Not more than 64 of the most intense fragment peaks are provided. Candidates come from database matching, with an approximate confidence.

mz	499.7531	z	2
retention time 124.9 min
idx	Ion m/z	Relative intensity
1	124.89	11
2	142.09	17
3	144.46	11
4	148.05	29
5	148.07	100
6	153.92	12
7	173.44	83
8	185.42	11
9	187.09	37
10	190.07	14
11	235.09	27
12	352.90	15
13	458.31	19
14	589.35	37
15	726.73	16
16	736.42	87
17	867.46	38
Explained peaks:
y4	458.31
y5 +M	589.35
y6 +F	736.42
y7 +M	867.46
a2	235.09
Proposed peptides:
  MMFMGLIR | almost certain, 99%
Cleavages seen: 4 of 7 | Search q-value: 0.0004 | From protein: Peroxiredoxin-like 2A (Prxl2a, Q9CYH2) | Location: 137-144

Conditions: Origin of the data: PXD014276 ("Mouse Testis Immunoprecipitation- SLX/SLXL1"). Sample source (organism): Mus musculus. Proteolytic enzyme: trypsin. Method used for fragmentation: HCD.